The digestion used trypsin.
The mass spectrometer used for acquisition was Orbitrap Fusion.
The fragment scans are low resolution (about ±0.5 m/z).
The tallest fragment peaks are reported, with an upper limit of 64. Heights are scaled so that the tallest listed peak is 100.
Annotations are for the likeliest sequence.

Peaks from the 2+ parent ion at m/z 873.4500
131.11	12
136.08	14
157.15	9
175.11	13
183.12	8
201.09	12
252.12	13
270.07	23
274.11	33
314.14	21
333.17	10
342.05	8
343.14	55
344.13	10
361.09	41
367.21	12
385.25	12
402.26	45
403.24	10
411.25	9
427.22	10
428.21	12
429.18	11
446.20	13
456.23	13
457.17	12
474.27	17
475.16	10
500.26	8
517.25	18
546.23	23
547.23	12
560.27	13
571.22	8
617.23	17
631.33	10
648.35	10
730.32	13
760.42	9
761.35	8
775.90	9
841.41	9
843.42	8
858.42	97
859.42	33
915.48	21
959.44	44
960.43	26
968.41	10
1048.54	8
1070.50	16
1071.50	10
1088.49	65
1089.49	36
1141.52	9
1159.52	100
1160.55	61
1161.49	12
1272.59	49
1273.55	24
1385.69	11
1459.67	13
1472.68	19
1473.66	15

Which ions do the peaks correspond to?
y1 175.11, y3 402.26, y4 517.25, y5 648.35, y6 761.35, y7 858.42, y8 959.44, y9 1088.49, y10 1159.52, y11 1272.59, y12 1385.69, y13 1472.68, b2 274.11, b3 361.09, b4 474.27, y1-H2O 157.15, y2-H2O 270.07, y3-NH3 385.25, y4-NH3 500.26, y5-NH3 631.33, y7-NH3 841.41, y10-H2O 1141.52, b3-H2O 343.14, b4-H2O 456.23, a3 333.17, a4 446.20, y9-H2O or a10 1070.50, y3 iso1 403.24, y7 iso1 859.42, y8 iso1 960.43, y9 iso1 1089.49, y10 iso1 1160.55, y11 iso1 1273.55, y13 iso1 1473.66

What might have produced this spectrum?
{"LC[+57.0215]SLLAETPLMDNIR": 0.99}